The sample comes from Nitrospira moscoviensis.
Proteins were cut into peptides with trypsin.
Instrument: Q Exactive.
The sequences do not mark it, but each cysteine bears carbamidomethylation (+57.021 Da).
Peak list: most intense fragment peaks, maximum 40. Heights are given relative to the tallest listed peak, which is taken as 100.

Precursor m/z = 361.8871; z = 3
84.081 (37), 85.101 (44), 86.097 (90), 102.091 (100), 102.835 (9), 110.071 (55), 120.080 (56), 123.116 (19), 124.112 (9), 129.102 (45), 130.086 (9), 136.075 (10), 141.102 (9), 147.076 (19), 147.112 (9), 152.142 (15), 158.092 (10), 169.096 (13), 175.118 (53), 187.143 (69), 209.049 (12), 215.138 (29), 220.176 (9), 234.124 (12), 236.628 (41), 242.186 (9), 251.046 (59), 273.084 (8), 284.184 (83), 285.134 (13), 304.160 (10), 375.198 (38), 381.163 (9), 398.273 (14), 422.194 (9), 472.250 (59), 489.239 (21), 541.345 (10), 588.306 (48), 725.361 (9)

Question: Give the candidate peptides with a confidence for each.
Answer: LKGVLTPAER 99%

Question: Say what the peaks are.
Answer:
175.118,y1
304.160,y2
375.198,y3
472.250,y4
236.628,y4++
242.186,b2
398.273,b4
158.092,y1-NH3
141.102,b3-H2O++
84.081,imm K-NH3
86.097,imm L/I

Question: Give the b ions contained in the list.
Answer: b2 and b4.